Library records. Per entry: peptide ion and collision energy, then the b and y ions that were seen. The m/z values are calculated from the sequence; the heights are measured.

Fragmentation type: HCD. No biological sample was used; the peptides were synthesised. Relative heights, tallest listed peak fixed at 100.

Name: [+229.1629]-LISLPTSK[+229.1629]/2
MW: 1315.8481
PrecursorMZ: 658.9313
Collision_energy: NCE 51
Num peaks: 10
343.2543 100 b1
376.2757 14 y1
456.3383 45 b2
463.3078 18 y2
543.3704 36 b3
564.3555 8 y3
656.4544 3 b4
661.4082 21 y4
774.4922 1 y5
861.5243 1 y6

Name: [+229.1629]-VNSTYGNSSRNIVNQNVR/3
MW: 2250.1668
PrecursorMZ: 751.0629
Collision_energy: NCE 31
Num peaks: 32
175.1190 25 y1
274.1874 4 y2
329.2386 13 b1
388.2303 2 y3
443.2816 5 b2
516.2889 3 y4
530.3136 3 b3
600.3338 4 y10++
630.3318 11 y5
631.3613 10 b4
643.8499 2 y11++
648.3307 11 b10++
700.8713 3 y12++
705.3522 10 b11++
729.3820 100 y13++
761.8942 14 b12++
794.4246 9 b5
810.9137 7 y14++
811.4284 21 b13++
842.4843 7 y7
851.4460 7 b6
861.4375 5 y15++
868.4499 14 b14++
904.9536 9 y16++
932.4792 11 b15++
956.5272 13 y8
961.9750 40 y17++
965.4890 7 b7
989.5006 26 b16++
1039.0348 21 b17++
1052.5210 4 b8
1139.5530 2 b9

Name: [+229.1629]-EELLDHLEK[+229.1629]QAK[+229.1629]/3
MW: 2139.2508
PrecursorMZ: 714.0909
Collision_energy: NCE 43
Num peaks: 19
359.2128 56 b1
376.2757 28 y1
447.3128 20 y2
466.8183 2 y4++
483.7583 6 b6++
488.2554 100 b2
531.3396 2 y5++
575.3714 14 y3
587.8817 3 y6++
601.3395 49 b3
656.4111 4 y7++
714.4235 25 b4
829.4504 97 b5
847.4799 1 b10++
932.6293 2 y4
966.5094 16 b6
1061.6719 2 y5
1079.5934 4 b7
1208.6360 3 b8

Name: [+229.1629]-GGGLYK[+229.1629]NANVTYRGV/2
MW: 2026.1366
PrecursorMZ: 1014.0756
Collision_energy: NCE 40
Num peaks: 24
287.1917 23 b1
331.2088 23 y3
344.2131 18 b2
401.2346 37 b3
494.2722 26 y4
514.3187 50 b4
574.8450 24 b7++
595.3198 28 y5
610.3636 22 b8++
667.3851 100 b9++
677.3820 31 b5
694.3882 31 y6
716.9193 37 b10++
757.4199 8 y11++
767.4431 38 b11++
808.4312 18 y7
879.4683 20 y8
993.5112 28 y9
1034.6399 14 b6
1148.6829 18 b7
1333.7628 27 b9
1350.7692 14 y10
1513.8324 8 y11
1853.0433 15 b13

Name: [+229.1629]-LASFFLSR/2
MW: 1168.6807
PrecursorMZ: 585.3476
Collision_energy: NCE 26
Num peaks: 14
175.1190 100 y1
262.1510 9 y2
343.2543 79 b1
375.2350 6 y3
414.2914 32 b2
501.3234 16 b3
522.3035 9 y4
648.3918 45 b4
669.3719 11 y5
756.4039 29 y6
795.4603 94 b5
827.4410 99 y7
908.5443 75 b6
995.5764 69 b7

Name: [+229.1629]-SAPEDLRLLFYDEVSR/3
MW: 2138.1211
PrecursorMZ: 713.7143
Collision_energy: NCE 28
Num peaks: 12
175.1190 2 y1
361.2194 2 y3
388.2393 1 b2
490.2620 7 y4
499.7770 2 b7++
614.3347 2 b4
705.8906 100 y11++
729.3616 47 b5
763.4041 2 y12++
825.4404 7 b12++
889.9617 3 b13++
983.0120 1 b15++

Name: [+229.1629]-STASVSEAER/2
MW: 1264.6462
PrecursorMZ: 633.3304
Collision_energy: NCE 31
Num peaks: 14
175.1190 100 y1
317.2022 16 b1
375.1987 50 y3
418.2499 14 b2
489.2870 12 b3
576.3190 18 b4
675.3875 46 b5
762.4195 35 b6
777.3737 12 y7
848.4108 26 y8
891.4621 100 b7
949.4585 46 y9
962.4992 35 b8
1091.5417 76 b9

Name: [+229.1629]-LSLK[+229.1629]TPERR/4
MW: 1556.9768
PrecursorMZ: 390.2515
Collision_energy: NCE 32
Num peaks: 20
166.1137 56 y2++
175.1190 57 y1
279.1613 16 y4++
329.6852 6 y5++
331.2201 7 y2
343.2543 13 b1
376.9065 2 y7+++
405.9172 21 y8+++
430.2863 65 b2
450.8178 100 b4++
460.2627 3 y3
461.9623 24 b8+++
501.3416 23 b5++
508.3141 5 y6++
543.3704 11 b3
557.3154 20 y4
564.8561 2 y7++
608.3722 8 y8++
614.3893 25 b7++
658.3631 3 y5